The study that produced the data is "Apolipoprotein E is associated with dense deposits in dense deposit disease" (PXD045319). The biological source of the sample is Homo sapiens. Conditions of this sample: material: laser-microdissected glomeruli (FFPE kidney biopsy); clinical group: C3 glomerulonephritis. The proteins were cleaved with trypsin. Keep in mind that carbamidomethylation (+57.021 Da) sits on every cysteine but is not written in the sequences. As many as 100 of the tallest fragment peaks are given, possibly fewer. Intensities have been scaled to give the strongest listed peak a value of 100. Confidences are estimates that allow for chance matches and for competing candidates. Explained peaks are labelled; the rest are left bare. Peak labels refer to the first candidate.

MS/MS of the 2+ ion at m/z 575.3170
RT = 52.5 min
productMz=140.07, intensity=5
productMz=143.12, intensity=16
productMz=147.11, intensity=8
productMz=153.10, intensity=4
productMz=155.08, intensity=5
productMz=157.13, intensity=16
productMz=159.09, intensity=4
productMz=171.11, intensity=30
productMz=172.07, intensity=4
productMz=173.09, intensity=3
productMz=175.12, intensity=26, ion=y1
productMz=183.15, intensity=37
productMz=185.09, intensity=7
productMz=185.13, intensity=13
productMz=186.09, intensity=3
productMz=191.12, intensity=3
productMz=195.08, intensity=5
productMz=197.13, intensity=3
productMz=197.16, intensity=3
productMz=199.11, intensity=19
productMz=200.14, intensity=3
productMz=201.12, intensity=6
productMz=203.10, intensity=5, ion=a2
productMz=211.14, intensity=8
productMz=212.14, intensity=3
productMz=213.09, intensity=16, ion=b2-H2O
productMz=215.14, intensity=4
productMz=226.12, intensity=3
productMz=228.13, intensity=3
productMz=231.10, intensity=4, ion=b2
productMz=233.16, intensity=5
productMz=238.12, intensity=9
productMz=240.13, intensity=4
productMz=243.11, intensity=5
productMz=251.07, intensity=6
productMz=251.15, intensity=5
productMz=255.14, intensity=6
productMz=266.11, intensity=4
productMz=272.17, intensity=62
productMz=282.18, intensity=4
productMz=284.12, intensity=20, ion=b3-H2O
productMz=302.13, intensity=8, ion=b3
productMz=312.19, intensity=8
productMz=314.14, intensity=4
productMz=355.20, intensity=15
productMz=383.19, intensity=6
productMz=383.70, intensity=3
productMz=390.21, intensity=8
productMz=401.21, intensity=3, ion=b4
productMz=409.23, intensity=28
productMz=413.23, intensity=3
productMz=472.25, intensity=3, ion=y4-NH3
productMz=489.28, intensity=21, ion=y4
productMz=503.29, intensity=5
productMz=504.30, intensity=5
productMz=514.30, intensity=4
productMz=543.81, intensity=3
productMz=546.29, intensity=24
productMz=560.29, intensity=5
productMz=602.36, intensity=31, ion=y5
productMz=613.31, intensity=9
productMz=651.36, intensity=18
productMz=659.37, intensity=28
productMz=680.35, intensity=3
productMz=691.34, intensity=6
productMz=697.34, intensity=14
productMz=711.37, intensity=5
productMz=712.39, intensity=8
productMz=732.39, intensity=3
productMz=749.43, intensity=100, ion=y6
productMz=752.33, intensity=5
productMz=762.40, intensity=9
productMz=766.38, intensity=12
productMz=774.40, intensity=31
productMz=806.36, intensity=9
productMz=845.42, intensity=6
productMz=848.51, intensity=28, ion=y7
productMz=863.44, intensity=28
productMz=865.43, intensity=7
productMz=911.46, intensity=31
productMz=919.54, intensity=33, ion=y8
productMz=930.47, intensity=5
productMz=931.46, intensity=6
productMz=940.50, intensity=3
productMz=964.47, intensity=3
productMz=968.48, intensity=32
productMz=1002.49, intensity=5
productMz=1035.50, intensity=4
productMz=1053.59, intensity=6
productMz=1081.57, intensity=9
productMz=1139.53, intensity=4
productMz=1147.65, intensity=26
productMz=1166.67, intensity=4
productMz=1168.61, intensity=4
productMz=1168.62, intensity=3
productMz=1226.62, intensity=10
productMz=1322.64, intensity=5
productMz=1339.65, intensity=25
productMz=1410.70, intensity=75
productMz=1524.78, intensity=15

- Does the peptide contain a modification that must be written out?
  No, none.

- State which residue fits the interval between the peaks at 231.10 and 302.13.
  The observed gap, 71.03, agrees with the residue mass of alanine (A), 71.04.

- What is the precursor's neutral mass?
  1148.619 Da [(m/z − 1.00728) × 2].

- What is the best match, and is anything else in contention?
  ETAVFINISR 99%

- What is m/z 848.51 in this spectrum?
  Peak at m/z 848.51, assigned y7: the last 7 residues (VFINISR), charge 1+.